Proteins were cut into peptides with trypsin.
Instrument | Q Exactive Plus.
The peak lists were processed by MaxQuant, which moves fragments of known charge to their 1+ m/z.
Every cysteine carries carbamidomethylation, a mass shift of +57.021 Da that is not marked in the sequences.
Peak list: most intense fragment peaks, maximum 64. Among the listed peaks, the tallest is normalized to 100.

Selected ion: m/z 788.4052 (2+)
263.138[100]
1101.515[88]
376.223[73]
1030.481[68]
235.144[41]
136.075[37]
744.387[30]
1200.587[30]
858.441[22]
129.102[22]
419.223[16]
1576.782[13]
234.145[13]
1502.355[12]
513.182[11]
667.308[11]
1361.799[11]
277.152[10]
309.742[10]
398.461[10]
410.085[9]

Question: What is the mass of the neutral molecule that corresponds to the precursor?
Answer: Mass (neutral) 1574.796 Da, computed as (m/z − 1.00728) × 2.

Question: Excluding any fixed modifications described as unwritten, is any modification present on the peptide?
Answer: The answer is no.

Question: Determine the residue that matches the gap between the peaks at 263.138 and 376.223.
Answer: The match is leucine or isoleucine (L/I): gap 113.085, residue mass 113.084.

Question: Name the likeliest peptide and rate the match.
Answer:
* VYLVAGDNPEVNASK | high, 99%

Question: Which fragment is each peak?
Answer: y1-H2O at 129.102, imm. Y at 136.075, y2 at 234.145, a2 at 235.144, b2 at 263.138, b3 at 376.223, y4 at 419.223, y7 at 744.387, y8 at 858.441, y10 at 1030.481, y11 at 1101.515, y12 at 1200.587

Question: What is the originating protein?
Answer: Peptidase M1 membrane alanine aminopeptidase domain-containing protein (SAMN05444388_101130, A0A1M5FVS1), residues 613 to 627.

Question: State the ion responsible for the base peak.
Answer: The signal at m/z 263.138 is annotated b2: the first 2 residues (VY), charge 1+.